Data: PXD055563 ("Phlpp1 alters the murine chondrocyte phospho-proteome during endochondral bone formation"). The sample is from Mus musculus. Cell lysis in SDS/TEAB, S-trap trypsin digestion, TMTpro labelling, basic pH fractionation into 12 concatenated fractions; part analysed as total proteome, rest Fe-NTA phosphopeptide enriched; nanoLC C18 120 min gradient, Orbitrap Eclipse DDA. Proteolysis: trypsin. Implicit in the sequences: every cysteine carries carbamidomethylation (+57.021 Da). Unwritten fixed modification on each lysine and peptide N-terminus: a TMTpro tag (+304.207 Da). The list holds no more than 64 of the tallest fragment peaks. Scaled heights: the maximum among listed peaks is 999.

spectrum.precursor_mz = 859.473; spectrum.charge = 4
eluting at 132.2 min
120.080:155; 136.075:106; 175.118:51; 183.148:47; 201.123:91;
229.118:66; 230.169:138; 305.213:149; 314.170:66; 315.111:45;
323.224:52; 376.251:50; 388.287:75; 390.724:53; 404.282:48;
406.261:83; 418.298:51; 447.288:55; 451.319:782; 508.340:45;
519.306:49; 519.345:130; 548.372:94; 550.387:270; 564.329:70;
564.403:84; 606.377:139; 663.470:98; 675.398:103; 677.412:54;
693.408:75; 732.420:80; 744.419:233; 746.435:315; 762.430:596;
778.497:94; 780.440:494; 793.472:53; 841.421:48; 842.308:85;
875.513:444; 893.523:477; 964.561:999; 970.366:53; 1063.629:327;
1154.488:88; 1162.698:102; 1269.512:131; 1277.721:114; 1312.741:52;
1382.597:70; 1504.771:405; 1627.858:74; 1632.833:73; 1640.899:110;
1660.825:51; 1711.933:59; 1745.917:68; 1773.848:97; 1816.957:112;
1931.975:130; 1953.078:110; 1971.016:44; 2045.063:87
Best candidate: TISSSLAVVDLIDAIQPGCINYDLVK plus a sodium ion in place of a proton (+21.982 Da), site not determined
Probability: 90%
Protein's organism: Mus musculus | Measured neutral mass: 3433.863 Da
Peak annotations:
* 451.319 = y1
* 550.387 = y2
* 663.470 = y3
* 778.497 = y4
* 1931.975 = y14
* 2045.063 = y15
* 406.261 = b1
* 519.345 = b2
* 606.377 = b3
* 693.408 = b4
* 780.440 = b5
* 893.523 = b6
* 964.561 = b7
* 1063.629 = b8
* 1162.698 = b9
* 1277.721 = b10
* 1640.899 = b13
* 1711.933 = b14
* 1953.078 = b16
* 675.398 = b4-H2O
* 762.430 = b5-H2O
* 875.513 = b6-H2O
* 201.123 = int IS
* 229.118 = int DL
* 314.170 = int VVD
* 315.111 = int PGC
* 136.075 = Y immonium
* 305.213 = cleaved tag